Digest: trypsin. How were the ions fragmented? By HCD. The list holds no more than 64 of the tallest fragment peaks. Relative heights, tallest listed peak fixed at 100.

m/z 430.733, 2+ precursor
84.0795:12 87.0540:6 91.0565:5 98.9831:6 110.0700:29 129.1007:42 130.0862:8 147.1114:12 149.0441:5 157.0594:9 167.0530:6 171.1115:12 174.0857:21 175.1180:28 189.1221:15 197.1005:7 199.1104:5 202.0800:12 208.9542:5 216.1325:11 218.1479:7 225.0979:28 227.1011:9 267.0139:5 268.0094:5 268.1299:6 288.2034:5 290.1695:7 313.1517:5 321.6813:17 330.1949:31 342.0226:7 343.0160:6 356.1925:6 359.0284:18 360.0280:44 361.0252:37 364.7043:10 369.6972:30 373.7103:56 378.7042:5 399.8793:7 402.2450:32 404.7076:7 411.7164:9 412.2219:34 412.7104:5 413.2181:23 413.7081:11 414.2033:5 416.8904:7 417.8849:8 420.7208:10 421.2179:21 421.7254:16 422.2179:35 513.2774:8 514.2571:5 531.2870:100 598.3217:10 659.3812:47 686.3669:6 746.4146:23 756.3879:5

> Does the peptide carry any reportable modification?
No modification to report.

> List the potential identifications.
NSKENLR, 0.99

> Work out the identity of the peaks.
- 175.1180: y1
- 288.2034: y2
- 402.2450: y3
- 531.2870: y4
- 659.3812: y5
- 330.1949: y5^2+
- 746.4146: y6
- 373.7103: y6^2+
- 202.0800: b2
- 513.2774: y4-18
- 514.2571: y4-17
- 321.6813: y5-17^2+
- 364.7043: y6-18^2+
- 313.1517: b3-17
- 87.0540: a1
- 174.0857: a2
- 421.7254: precursor-18^2+
- 422.2179: precursor-17^2+
- 216.1325: internal-SK
- 84.0795: immonium K-17

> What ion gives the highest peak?
The annotation at m/z 531.2870 is y4, which stands for the last 4 residues (ENLR), charge 1+.